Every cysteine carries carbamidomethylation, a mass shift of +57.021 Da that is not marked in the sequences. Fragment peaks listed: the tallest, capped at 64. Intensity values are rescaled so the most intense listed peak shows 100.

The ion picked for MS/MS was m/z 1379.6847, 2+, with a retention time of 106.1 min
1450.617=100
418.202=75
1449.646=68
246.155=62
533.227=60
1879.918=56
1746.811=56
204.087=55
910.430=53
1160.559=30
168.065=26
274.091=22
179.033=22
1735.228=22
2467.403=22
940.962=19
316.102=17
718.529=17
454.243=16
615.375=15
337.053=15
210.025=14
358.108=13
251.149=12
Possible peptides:
1. TYTITGLEPGTSYTIHIYTIN[Deamidated]GDAR (good, 90%)
Modifications: deamidation on N21; Theoretical neutral mass: 2757.3497 Da; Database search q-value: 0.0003; Neutral mass: 2757.355 Da; Stretches of unproven order: T1-E8, P9-I15, H16-I17, Y18-I20, G22-D23, A24-R25
Marked peaks:
246.155 → y(2)
418.202 → y(4)
533.227 → y(5)
910.430 → y(8)
1160.559 → y(10)
1879.918 → y(17)

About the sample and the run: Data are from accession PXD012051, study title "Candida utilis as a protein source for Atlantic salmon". The analysed material came from Salmo salar. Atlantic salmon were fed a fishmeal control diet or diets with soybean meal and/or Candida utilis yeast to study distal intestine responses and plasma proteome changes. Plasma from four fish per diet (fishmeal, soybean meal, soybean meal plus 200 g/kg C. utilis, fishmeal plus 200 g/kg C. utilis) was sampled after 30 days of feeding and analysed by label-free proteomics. Recorded for this sample: material: blood plasma. Protease for the digest: trypsin. For these measurements the instrument was Q Exactive.